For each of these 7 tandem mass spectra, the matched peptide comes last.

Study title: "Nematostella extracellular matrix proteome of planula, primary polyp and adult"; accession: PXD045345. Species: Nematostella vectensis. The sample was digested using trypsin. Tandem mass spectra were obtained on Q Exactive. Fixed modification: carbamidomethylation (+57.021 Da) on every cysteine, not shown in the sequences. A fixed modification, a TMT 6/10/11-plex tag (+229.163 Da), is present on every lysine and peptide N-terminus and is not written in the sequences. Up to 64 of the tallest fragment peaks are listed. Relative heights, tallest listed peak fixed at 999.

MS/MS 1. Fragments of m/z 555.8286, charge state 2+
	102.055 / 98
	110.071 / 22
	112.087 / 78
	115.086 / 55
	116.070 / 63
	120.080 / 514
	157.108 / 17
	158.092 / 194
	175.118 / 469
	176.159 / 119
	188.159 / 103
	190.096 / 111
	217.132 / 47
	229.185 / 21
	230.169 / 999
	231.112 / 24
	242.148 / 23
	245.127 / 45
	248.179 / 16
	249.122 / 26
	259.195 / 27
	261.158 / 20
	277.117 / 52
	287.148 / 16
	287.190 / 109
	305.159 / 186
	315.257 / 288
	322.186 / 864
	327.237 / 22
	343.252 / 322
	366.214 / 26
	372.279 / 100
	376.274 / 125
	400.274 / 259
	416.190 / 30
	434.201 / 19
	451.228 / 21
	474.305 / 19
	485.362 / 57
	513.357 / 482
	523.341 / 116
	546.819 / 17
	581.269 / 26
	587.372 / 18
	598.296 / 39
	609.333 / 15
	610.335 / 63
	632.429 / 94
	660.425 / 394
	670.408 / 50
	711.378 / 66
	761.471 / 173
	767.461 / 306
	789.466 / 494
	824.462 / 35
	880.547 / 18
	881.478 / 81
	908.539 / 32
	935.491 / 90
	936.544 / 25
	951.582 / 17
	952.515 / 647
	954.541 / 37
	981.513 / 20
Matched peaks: y1 = 175.118, y2 = 322.186, y3 = 451.228, y4 = 598.296, y5 = 711.378, y6 = 824.462, b1 = 287.190, b2 = 400.274, b3 = 513.357, b4 = 660.425, b5 = 789.466, y1-H2O = 157.108, y1-NH3 = 158.092, y2-NH3 = 305.159, y3-NH3 = 434.201, y4-NH3 = 581.269, a1 = 259.195, a2 = 372.279, a3 = 485.362, a4 = 632.429, a5 = 761.471, p-H2O²⁺ = 546.819, int(FE-CO) = 249.122, int(LF) = 261.158, int(FE) = 277.117, imm(E) = 102.055, imm(R-NH3) = 112.087, imm(F) = 120.080, whole tag = 230.169
Candidate: GLLFEFR (near certain, 99%)
Bonds covered: 6 of 6; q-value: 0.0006; Source protein: Uncharacterized protein (NEMVEDRAFT_v1g231999, A7RM76)

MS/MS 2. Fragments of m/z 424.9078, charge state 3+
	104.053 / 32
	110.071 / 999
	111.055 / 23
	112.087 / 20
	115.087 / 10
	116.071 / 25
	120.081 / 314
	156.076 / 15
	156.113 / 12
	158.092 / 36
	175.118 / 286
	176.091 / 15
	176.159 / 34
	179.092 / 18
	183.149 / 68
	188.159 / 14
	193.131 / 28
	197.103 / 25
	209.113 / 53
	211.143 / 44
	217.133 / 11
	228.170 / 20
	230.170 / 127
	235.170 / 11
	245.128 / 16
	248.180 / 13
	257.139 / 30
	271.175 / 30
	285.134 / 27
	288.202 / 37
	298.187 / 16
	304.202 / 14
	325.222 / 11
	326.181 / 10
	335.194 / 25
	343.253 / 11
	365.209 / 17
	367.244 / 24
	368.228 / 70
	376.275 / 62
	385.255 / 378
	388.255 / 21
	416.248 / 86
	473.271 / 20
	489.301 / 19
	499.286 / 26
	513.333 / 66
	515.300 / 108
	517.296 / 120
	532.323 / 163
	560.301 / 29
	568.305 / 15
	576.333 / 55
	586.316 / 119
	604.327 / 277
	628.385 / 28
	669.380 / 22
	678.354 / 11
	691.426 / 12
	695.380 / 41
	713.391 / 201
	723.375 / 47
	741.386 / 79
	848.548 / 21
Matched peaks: y1 = 175.118, y2 = 288.202, y3 = 385.255, y3²⁺ = 193.131, y4 = 532.323, y5 = 669.380, y5²⁺ = 335.194, b1 = 416.248, b2 = 517.296, b3 = 604.327, b4 = 741.386, y1-NH3 = 158.092, y2-NH3 = 271.175, y3-H2O = 367.244, y3-NH3 = 368.228, y4-NH3 = 515.300, b2-H2O = 499.286, b3-H2O = 586.316, b4-H2O = 723.375, a1 = 388.255, a2 = 489.301, a3 = 576.333, a4 = 713.391, int(PL-CO) = 183.149, int(PL) = 211.143, int(FP-CO) = 217.133, int(FP) = 245.128, int(HF-CO) = 257.139, int(HF) = 285.134, imm(H) = 110.071, imm(R-NH3) = 112.087, imm(F) = 120.081, whole tag = 230.170
Candidate: WTSHFPLR (near certain, 99%)
Bonds covered: 7 of 7; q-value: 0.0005; Source protein: C2H2-type domain-containing protein (NEMVEDRAFT_v1g243590, A7S8K4)

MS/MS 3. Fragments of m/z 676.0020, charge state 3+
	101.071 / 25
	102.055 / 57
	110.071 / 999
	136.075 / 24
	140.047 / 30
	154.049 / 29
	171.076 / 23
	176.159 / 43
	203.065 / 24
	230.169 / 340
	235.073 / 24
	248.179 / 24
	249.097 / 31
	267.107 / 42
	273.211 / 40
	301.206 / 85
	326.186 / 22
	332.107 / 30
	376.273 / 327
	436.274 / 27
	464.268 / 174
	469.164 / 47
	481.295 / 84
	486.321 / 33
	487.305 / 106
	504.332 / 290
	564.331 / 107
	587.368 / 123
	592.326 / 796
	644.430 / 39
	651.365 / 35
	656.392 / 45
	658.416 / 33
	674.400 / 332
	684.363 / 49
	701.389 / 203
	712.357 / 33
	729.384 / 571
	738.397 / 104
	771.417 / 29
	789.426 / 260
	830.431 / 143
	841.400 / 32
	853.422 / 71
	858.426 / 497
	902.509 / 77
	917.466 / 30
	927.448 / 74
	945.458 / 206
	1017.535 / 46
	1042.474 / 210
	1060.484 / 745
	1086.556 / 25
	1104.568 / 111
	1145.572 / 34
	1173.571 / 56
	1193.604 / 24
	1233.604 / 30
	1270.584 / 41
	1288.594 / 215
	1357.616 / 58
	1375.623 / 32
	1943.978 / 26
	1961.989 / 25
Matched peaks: y1 = 376.273, y2 = 504.332, y3 = 651.365, y3²⁺ = 326.186, y4 = 738.397, y5 = 853.422, b1 = 301.206, b2 = 464.268, b3 = 592.326, b4 = 729.384, b5 = 858.426, b6 = 945.458, b7 = 1060.484, b8 = 1173.571, b9 = 1288.594, b10 = 1375.623, y2-H2O = 486.321, y2-NH3 = 487.305, y3-CH4SO = 587.368, y4-CH4SO = 674.400, y5-CH4SO = 789.426, y6-CH4SO = 902.509, y7-CH4SO = 1017.535, y8-CH4SO = 1104.568, y9-CH4SO = 1233.604, b4-NH3 = 712.357, b5-NH3 = 841.400, b6-H2O = 927.448, b7-H2O = 1042.474, b9-H2O = 1270.584, b10-H2O = 1357.616, a1 = 273.211, a2 = 436.274, a3 = 564.331, a4 = 701.389, a5 = 830.431, a6 = 917.466, a8 = 1145.572, int(SD) = 203.065, int(SM[+15.9949]) = 235.073, int(HE-H2O) = 249.097, int(HE) = 267.107, int(ESD) = 332.107, int(HESD) = 469.164, imm(Q) = 101.071, imm(E) = 102.055, imm(H) = 110.071, imm(Y) = 136.075, whole tag = 230.169
Candidate: AYQHESDLDSM[+15.9949]QK (near certain, 99%)
Bonds covered: 12 of 12; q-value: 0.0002; Source protein: Tropomyosin (NEMVEDRAFT_v1g109978, A7S9G3)

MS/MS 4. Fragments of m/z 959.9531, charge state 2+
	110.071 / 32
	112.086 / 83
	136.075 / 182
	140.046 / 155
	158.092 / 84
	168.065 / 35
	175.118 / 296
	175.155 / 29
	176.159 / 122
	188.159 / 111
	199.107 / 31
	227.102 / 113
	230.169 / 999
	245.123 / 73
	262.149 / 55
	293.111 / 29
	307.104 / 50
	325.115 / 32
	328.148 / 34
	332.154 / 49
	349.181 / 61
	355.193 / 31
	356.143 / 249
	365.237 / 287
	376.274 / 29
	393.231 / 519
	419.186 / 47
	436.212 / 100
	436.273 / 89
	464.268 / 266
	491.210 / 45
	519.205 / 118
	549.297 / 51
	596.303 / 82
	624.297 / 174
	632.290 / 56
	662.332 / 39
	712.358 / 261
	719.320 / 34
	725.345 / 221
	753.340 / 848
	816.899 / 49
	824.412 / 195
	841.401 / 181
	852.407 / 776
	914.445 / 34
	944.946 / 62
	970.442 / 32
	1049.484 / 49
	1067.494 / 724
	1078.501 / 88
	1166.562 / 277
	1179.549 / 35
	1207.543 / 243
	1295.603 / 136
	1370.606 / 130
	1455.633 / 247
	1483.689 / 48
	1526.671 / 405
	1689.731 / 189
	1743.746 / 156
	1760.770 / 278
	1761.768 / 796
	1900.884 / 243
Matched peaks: y1 = 175.118, y2 = 262.149, y3 = 349.181, y4 = 436.212, y5 = 549.297, y6 = 712.358, y7 = 841.401, y8 = 970.442, y9 = 1067.494, y10 = 1166.562, y11 = 1295.603, y12 = 1455.633, y13 = 1526.671, b1 = 393.231, b2 = 464.268, b3 = 624.297, b4 = 753.340, b5 = 852.407, b7 = 1078.501, b8 = 1207.543, b9 = 1370.606, b10 = 1483.689, y1-NH3 = 158.092, y2-NH3 = 245.123, y3-NH3 = 332.154, y4-NH3 = 419.186, y9-H2O = 1049.484, y12-H2O²⁺ = 719.320, a1 = 365.237, a2 = 436.273, a3 = 596.303, a4 = 725.345, a5 = 824.412, a8 = 1179.549, int(PE-CO) = 199.107, int(PE) = 227.102, int(EY) = 293.111, int(PEE) = 356.143, int(PEEY) = 519.205, int(PEEYI) = 632.290, imm(R-NH3) = 112.086, imm(Y) = 136.075, whole tag = 230.169
Candidate: YACEVPEEYISSSR (near certain, 99%)
Bonds covered: 13 of 13; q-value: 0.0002; Source protein: Protein DD3-3 (NEMVEDRAFT_v1g190366, A7SJ97)

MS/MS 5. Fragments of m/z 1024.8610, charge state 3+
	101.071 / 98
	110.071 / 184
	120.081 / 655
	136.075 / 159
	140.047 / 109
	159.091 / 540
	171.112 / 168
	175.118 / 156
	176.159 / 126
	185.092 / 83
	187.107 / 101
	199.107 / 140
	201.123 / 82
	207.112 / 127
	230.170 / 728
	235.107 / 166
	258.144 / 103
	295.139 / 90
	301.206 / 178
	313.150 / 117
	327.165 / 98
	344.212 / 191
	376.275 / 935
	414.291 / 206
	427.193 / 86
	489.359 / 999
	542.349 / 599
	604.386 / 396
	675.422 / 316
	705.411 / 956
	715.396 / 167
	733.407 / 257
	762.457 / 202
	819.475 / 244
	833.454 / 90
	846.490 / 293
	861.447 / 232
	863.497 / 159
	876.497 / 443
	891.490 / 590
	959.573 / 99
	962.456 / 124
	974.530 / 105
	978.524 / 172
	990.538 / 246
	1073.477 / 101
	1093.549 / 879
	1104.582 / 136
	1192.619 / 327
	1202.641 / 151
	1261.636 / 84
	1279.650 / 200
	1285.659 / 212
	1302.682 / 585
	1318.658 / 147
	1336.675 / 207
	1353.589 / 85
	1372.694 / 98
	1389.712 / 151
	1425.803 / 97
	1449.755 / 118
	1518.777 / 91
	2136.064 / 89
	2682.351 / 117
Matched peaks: y1 = 376.275, y2 = 489.359, y3 = 604.386, y4 = 675.422, y5 = 762.457, y6 = 819.475, y7 = 876.497, y8 = 990.538, y9 = 1104.582, y11 = 1302.682, y12 = 1389.712, b1 = 301.206, b2 = 414.291, b3 = 542.349, b4 = 705.411, b5 = 891.490, b6 = 978.524, b7 = 1093.549, b8 = 1192.619, b9 = 1279.650, b10 = 1336.675, b11 = 1449.755, y11-NH3 = 1285.659, y12-NH3 = 1372.694, b9-H2O = 1261.636, b10-H2O = 1318.658, b12-H2O = 1518.777, a5 = 863.497, int(GL) = 171.112, int(SP) = 185.092, int(VS) = 187.107, int(PT) = 199.107, int(LS) = 201.123, int(SF-CO) = 207.112, int(SF) = 235.107, int(SGL) = 258.144, int(PTN-H2O) = 295.139, int(PTN) = 313.150, int(PTNN) = 427.193, imm(Q) = 101.071, imm(F) = 120.081, imm(Y) = 136.075, imm(W) = 159.091, whole tag = 230.170
Candidate: ALQYWSDVSGLSFSPTNNGGSADIK (near certain, 99%)
Bonds covered: 22 of 24; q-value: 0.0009; Source protein: Peptidase metallopeptidase domain-containing protein (NEMVEDRAFT_v1g82725, A7RIQ1)

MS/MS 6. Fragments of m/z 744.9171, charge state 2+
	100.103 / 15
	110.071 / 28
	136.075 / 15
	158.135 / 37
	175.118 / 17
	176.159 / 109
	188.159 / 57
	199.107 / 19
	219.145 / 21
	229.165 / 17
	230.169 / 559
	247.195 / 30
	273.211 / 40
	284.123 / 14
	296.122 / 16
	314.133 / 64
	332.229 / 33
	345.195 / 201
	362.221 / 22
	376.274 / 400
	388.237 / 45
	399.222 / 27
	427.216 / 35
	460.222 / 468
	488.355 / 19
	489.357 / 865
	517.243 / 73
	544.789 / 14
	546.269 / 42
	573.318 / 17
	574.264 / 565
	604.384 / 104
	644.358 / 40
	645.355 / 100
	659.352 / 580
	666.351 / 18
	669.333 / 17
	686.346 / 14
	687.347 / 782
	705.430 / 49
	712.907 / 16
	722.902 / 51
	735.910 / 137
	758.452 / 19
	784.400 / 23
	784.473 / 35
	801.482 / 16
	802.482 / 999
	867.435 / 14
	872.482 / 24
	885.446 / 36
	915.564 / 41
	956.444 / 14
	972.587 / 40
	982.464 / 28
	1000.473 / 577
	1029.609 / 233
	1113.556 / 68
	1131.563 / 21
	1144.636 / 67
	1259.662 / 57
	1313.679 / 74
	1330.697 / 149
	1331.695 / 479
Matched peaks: y1 = 376.274, y2 = 489.357, y3 = 604.384, y4 = 705.430, y5 = 802.482, y6 = 915.564, y7 = 972.587, y8 = 1029.609, y9 = 1144.636, b1 = 345.195, b2 = 460.222, b3 = 517.243, b4 = 574.264, b5 = 687.347, b6 = 784.400, b7 = 885.446, b8 = 1000.473, b9 = 1113.556, y5-H2O = 784.473, b5-H2O = 669.333, b7-H2O = 867.435, b8-H2O = 982.464, a4 = 546.269, a5 = 659.352, p-H2O²⁺ = 735.910, int(PT) = 199.107, int(PTD-H2O) = 296.122, int(PTD) = 314.133, int(IPTD) = 427.216, whole tag = 230.169
Candidate: DDGGIPTDIK (near certain, 99%)
Bonds covered: 9 of 9; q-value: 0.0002; Source protein: Vacuolar protein sorting-associated protein 35 (NEMVEDRAFT_v1g161846, A7RRD4)

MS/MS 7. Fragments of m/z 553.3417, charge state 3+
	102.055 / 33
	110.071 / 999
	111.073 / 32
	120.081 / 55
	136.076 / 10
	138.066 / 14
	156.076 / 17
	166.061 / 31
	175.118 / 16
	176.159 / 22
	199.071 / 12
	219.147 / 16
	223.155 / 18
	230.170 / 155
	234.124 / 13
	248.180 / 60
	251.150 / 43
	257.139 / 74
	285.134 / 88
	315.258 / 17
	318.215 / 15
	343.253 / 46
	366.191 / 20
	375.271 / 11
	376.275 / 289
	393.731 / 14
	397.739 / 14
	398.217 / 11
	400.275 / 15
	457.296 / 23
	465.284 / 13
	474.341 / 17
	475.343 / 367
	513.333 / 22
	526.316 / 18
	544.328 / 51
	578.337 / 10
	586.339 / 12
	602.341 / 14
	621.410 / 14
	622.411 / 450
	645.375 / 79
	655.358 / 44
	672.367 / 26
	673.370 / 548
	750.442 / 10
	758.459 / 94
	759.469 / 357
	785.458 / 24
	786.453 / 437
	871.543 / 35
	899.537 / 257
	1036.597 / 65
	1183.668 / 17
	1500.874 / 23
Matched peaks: y1 = 376.275, y2 = 475.343, y3 = 622.411, y4 = 759.469, b1 = 343.253, b2 = 400.275, b3 = 457.296, b4 = 544.328, b5 = 673.370, b6 = 786.453, b7 = 899.537, b8 = 1036.597, b9 = 1183.668, b4-H2O = 526.316, b5-H2O = 655.358, a1 = 315.258, a5 = 645.375, a6 = 758.459, a7 = 871.543, int(IH-CO) = 223.155, int(IH) = 251.150, int(HF-CO) = 257.139, int(HF) = 285.134, int(IHF) = 398.217, imm(E) = 102.055, imm(H) = 110.071, imm(F) = 120.081, whole tag = 230.170, imm(H) iso1 = 111.073
Candidate: LGGSEIIHFVK (near certain, 99%)
Bonds covered: 10 of 10; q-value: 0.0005; Source protein: Dolichol-phosphate mannosyltransferase subunit 1 (NEMVEDRAFT_v1g168415, A7SAL0)